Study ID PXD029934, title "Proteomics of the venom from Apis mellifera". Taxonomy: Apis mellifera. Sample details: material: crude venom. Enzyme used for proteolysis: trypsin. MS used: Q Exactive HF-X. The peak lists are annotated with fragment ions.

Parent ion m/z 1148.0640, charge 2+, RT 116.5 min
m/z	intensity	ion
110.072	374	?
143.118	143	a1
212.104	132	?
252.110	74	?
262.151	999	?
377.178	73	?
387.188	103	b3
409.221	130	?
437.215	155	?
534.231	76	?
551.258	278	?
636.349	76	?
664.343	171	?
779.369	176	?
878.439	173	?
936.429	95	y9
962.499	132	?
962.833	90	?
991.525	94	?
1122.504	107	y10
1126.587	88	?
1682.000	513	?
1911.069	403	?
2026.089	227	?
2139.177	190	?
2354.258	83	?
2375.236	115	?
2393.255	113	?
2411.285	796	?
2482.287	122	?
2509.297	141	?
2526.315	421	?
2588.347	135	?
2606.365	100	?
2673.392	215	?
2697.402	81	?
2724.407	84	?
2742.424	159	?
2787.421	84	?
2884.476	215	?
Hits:
#1 (cam)-ITDLGADGFIIWGSSDDINTK: 30%
#2 ITD(cam)LGADGFIIWGSSDDINTK: 5%
The site of the modification is ambiguous.
Measured neutral mass: 2294.113 Da